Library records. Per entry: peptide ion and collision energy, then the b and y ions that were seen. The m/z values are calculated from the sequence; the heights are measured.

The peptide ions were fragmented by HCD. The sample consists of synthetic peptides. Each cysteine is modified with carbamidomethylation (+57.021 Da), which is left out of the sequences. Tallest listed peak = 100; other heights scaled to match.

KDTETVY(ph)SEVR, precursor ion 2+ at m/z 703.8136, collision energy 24
175.119 21 y1
244.129 45 b2
274.187 82 y2
345.177 20 b3
403.230 3 y3
474.219 39 b4
490.262 16 y4
575.267 16 b5
582.253 4 y9^2+
674.336 34 b6
733.292 74 y5
832.360 33 y6
917.365 11 b7
933.408 100 y7
1004.397 3 b8
1062.450 17 y8
1133.440 60 b9
1163.498 72 y9
1232.508 12 b10
1278.525 77 y10

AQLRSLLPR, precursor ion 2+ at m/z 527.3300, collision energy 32
175.119 42 y1
200.103 50 b2
272.172 37 y2
313.187 6 b3
371.240 3 y6^2+
385.256 13 y3
427.782 9 y7^2+
469.288 11 b4
491.811 4 y8^2+
498.340 10 y4
556.320 5 b5
585.372 41 y5
669.404 20 b6
741.473 2 y6
782.488 100 b7
854.557 2 y7
879.541 16 b8

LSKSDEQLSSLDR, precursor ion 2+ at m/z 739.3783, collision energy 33
175.119 37 y1
201.123 7 b2
290.146 6 y2
329.218 8 b3
403.230 5 y3
416.250 12 b4
490.262 15 y4
531.277 10 b5
577.294 46 y5
639.320 76 y11^2+
660.320 5 b6
682.836 52 y12^2+
690.378 34 y6
788.378 6 b7
818.437 29 y7
901.463 3 b8
947.479 34 y8
988.495 1 b9
1062.506 37 y9
1149.538 100 y10
1277.633 9 y11
1303.638 2 b12
1364.665 3 y12

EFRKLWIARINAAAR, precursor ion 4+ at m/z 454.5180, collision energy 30
175.119 6 y1
246.156 4 y2
317.193 4 y3
337.703 7 b5^2+
381.224 3 y10^3+
386.233 3 y7^2+
388.230 3 y4
421.751 72 y8^2+
430.742 4 b6^2+
478.293 100 y9^2+
487.285 1 b7^2+
502.273 3 y5
513.651 7 y13^3+
561.314 11 b4
562.674 11 y14^3+
571.333 61 y10^2+
615.357 3 y6
627.875 6 y11^2+
657.396 1 b10^2+
674.398 6 b5

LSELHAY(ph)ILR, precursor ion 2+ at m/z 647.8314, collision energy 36
175.119 47 y1
201.123 16 b2
288.203 10 y2
330.166 15 b3
401.287 8 y3
426.710 97 y6^2+
443.250 3 b4
483.252 19 y7^2+
580.309 3 b5
591.289 30 y9^2+
644.317 36 y4
715.354 100 y5
852.413 78 y6
894.376 4 b7
965.497 18 y7
1181.571 4 y9

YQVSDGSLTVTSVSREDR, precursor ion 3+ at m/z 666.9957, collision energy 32
175.119 9 y1
290.146 5 y2
292.129 33 b2
391.198 3 b3
475.239 1 y8^2+
524.773 1 y9^2+
575.290 5 y4
631.839 3 y11^2+
675.355 4 y12^2+
703.865 46 y13^2+
761.390 15 y6
804.895 72 y15^2+
854.429 100 y16^2+
855.421 3 b16^2+
918.458 3 y17^2+

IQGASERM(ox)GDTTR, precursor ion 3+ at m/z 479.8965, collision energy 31
175.119 3 y1
242.150 10 b2
299.171 2 b3
377.214 12 y3
426.703 4 y7^2+
491.225 2 y8^2+
534.741 7 y9^2+
549.263 3 y5
570.259 4 y10^2+
598.770 100 y11^2+
632.285 1 b12^2+
662.799 41 y12^2+

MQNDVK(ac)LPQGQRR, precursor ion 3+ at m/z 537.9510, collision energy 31
175.119 2 y1
260.106 11 b2
371.209 6 y6^2+
374.149 2 b3
427.751 6 y7^2+
512.804 15 y8^2+
562.338 29 y9^2+
619.852 18 y10^2+
676.873 100 y11^2+
740.903 20 y12^2+
741.411 8 y6

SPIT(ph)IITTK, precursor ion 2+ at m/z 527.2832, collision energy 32
147.113 41 y1
185.092 53 b2
248.160 26 y2
298.176 14 b3
349.208 53 y3
462.292 39 y4
479.190 5 b4
483.767 100 y8^2+
575.376 30 y5
592.274 8 b5
756.390 14 y6
869.474 15 y7